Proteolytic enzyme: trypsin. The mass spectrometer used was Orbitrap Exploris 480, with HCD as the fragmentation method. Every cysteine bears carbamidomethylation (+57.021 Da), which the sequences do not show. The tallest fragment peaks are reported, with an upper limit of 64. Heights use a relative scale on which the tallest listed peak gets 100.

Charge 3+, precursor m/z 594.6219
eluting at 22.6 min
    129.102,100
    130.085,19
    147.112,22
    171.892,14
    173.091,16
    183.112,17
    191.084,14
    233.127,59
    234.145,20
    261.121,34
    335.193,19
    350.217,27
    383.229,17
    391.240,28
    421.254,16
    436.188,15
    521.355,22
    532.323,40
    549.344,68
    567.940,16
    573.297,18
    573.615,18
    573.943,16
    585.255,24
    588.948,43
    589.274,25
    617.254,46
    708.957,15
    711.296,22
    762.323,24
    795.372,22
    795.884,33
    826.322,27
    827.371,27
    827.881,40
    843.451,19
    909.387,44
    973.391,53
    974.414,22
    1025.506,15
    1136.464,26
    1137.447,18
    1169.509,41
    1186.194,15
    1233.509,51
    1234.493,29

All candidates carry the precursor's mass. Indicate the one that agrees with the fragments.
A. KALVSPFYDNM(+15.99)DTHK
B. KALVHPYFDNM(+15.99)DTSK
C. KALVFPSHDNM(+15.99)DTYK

KALVHPYFDNM(+15.99)DTSK (B). Series b and y, matched ions: 2 for A, 11 for B and 2 for C.

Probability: 99%
What each peak is: y1-H2O+ 129.102, y1-NH3+ 130.085, y1+ 147.112, b2-NH3+ 183.112, y2+ 234.145, y3+ 335.193, LVH internal 350.217, ALVH internal 421.254, a5+ 521.355, b5-NH3+ 532.323, b5+ 549.344, y10-CH4SO++ 585.255, precursor-NH3+++ 588.948, y10++ 617.254, y6+ 711.296, y7-CH4SO+ 762.323, y7+ 826.322, y14++ 827.371, y8-CH4SO+ 909.387, y8+ 973.391, y9+ 1136.464, y10-CH4SO+ 1169.509, y10+ 1233.509